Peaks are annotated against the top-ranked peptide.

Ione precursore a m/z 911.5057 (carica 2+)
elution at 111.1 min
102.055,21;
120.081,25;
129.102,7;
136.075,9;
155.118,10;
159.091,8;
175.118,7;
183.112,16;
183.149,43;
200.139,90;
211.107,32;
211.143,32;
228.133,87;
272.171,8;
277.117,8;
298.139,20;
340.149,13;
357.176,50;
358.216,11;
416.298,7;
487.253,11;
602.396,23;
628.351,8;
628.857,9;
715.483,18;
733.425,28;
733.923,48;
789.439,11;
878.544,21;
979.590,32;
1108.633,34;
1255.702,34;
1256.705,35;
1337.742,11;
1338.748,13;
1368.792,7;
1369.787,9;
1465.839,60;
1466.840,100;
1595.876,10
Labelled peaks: 416.298 (y3 +LRK), 602.396 (y5 +SV), 715.483 (y6 +L), 878.544 (y7 +Y), 979.590 (y8 +T), 1108.633 (y9 +E), 1255.702 (y10 +F), 628.351 (y10²⁺), 1368.792 (y11 +L), 1465.839 (y12 +P), 733.425 (y12²⁺), 228.133 (b2 +NL), 357.176 (b3 +E), 129.102 (y1-H2O), 211.107 (b2-NH3), 340.149 (b3-NH3), 200.139 (a2), 183.149 (PL-CO internal), 211.143 (PL internal), 277.117 (FE internal), 487.253 (EPLF internal), 102.055 (E immonium), 120.081 (F immonium), 136.075 (Y immonium), 628.857 (y10²⁺ M+1), 733.923 (y12²⁺ M+1), 1256.705 (y10 M+1), 1369.787 (y11 M+1), 1466.840 (y12 M+1)
Leading candidate: NLEPLFETYLSVLRK
Probability correct: 99%
Chemical formula: C85H136N20O24 | Backbone bonds with an ion: 10 of 14 | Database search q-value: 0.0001 | From protein: Keratin, type II cytoskeletal 4 (KRT4, P19013) | Species: Homo sapiens | Precursor neutral mass: 1820.997 Da

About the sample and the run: The study covers Mycobacterium tuberculosis and Homo sapiens. Sample details: extract: FASP tryptic digest. For digestion, trypsin was used. Recorded with HCD fragmentation (instrument: Q Exactive).